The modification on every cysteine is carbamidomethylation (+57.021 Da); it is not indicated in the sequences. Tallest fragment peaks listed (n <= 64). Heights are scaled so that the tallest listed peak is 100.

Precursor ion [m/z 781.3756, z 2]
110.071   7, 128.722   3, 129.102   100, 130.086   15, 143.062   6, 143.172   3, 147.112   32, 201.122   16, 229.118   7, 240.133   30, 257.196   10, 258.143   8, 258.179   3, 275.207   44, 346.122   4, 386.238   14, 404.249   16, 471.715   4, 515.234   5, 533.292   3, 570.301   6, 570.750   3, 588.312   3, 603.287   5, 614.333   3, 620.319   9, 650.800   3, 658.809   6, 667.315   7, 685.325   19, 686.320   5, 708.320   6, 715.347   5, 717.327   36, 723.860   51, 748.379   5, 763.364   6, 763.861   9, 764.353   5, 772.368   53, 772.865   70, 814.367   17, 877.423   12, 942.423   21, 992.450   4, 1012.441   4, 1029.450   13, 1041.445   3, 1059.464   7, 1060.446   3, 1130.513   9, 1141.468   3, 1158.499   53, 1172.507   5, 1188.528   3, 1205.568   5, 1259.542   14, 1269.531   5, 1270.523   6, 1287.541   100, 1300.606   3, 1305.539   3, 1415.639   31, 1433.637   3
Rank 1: DLQGRDEQSEEKK
Posterior probability: 99%
Modified residues: none; Share of listed intensity explained: 87%; Cleavages seen: 11 of 12; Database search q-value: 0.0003; Species: Homo sapiens; Stretches of unproven order: G4-R5
Peaks accounted for:
110.071   7 [unknown], 128.722   3 [unknown], 129.102   100 [y1-H2O], 130.086   15 [y1-NH3], 143.062   6 [unknown], 143.172   3 [unknown], 147.112   32 [y1], 201.122   16 [a2], 229.118   7 [b2], 240.133   30 [internal-EK-H2O], 257.196   10 [y2-H2O], 258.143   8 [internal-EK], 258.179   3 [y2-NH3], 275.207   44 [y2], 346.122   4 [internal-SEE], 386.238   14 [y3-H2O], 404.249   16 [y3], 471.715   4 [b8 2+], 515.234   5 [b9 2+], 533.292   3 [y4], 570.301   6 [b5], 570.750   3 [b10-H2O 2+], 588.312   3 [unknown], 603.287   5 [y10 2+], 614.333   3 [unknown], 620.319   9 [y5], 650.800   3 [unknown], 658.809   6 [y11-NH3 2+], 667.315   7 [y11 2+], 685.325   19 [b6], 686.320   5 [unknown], 708.320   6 [b12 2+], 715.347   5 [y12-NH3 2+], 717.327   36 [unknown], 723.860   51 [y12 2+], 748.379   5 [y6], 763.364   6 [unknown], 763.861   9 [unknown], 764.353   5 [unknown], 772.368   53 [precursor-H2O 2+], 772.865   70 [precursor-NH3 2+], 814.367   17 [b7], 877.423   12 [y7], 942.423   21 [b8], 992.450   4 [y8], 1012.441   4 [b9-NH3], 1029.450   13 [b9], 1041.445   3 [unknown], 1059.464   7 [unknown], 1060.446   3 [unknown], 1130.513   9 [unknown], 1141.468   3 [b10-NH3], 1158.499   53 [b10], 1172.507   5 [unknown], 1188.528   3 [unknown], 1205.568   5 [y10], 1259.542   14 [a11], 1269.531   5 [b11-H2O], 1270.523   6 [b11-NH3], 1287.541   100 [b11], 1300.606   3 [unknown], 1305.539   3 [unknown], 1415.639   31 [b12], 1433.637   3 [unknown]

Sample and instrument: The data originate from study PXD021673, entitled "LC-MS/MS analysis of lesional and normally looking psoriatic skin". Sample organism: Homo sapiens. Proteolysis was carried out with trypsin. How were the spectra acquired? On Q Exactive, using HCD.